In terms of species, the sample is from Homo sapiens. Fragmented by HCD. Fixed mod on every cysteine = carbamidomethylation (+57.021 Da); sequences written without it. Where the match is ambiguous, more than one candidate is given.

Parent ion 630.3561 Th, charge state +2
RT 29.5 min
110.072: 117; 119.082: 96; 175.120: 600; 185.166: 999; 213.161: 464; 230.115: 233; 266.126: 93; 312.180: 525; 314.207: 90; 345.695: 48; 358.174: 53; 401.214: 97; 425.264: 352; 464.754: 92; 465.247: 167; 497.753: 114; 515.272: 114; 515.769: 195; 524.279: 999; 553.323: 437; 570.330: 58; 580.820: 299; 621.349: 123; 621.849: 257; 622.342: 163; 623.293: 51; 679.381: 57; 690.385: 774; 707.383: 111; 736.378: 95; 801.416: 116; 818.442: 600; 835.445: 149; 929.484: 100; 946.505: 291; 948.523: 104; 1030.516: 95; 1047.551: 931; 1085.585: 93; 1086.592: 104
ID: VITQQHQIHR
How sure: 0.99
Could also be: none in contention
Molecular formula: C54H90N20O15; Error: +6.5 ppm; Source protein: Nuclear receptor coactivator 5 (NCOA5, Q9HCD5); Protein's organism: Homo sapiens; Precursor neutral mass: 1258.698 Da; Order taken from the database: none
What each peak is: y1 (175.120) | y2 (312.180) | y3 (425.264) | y4 (553.323) | y5 (690.385) | y5²⁺ (345.695) | y6 (818.442) | y7 (946.505) | y8 (1047.551) | y8²⁺ (524.279) | y9²⁺ (580.820) | b2 (213.161) | b3 (314.207) | b5 (570.330) | b6 (707.383) | b7 (835.445) | b8 (948.523) | b9 (1085.585) | y6-NH3 (801.416) | y6-NH3²⁺ (401.214) | y7-NH3 (929.484) | y8-NH3 (1030.516) | y8-H2O²⁺ (515.272) | y8-NH3²⁺ (515.769) | a2 (185.166) | p-H2O²⁺ (621.349) | TQ internal (230.115) | QH internal (266.126) | TQQ internal (358.174) | imm. H (110.072) | b9 M+1 (1086.592)